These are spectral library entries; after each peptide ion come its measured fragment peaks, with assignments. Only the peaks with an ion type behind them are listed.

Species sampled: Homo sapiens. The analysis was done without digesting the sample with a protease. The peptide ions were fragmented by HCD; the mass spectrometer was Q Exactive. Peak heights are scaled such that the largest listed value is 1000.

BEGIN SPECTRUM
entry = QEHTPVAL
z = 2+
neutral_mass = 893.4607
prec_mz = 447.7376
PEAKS
{"mz": 70.066, "i": 179} = immonium P / {"mz": 72.081, "i": 225} = immonium V
{"mz": 74.061, "i": 49} = immonium T / {"mz": 84.045, "i": 50} = immonium E-H2O
{"mz": 86.097, "i": 928} = immonium L/I / {"mz": 101.071, "i": 53} = a1
{"mz": 102.055, "i": 52} = immonium E / {"mz": 110.072, "i": 321} = immonium H
{"mz": 132.102, "i": 1000} = y1 / {"mz": 169.133, "i": 51} = int PV-CO
{"mz": 197.128, "i": 48} = int PV / {"mz": 203.139, "i": 675} = y2
{"mz": 239.114, "i": 46} = int HT / {"mz": 337.665, "i": 76} = b6-H2O++
{"mz": 346.671, "i": 74} = b6++ / {"mz": 395.166, "i": 75} = b3
{"mz": 478.204, "i": 81} = b4-H2O / {"mz": 479.188, "i": 142} = b4-NH3
{"mz": 496.215, "i": 199} = b4 / {"mz": 674.324, "i": 136} = b6-H2O
{"mz": 675.312, "i": 146} = b6-NH3 / {"mz": 692.335, "i": 196} = b6
{"mz": 745.363, "i": 102} = b7-H2O / {"mz": 746.353, "i": 71} = b7-NH3
{"mz": 763.373, "i": 126} = b7
END SPECTRUM
Reliability: good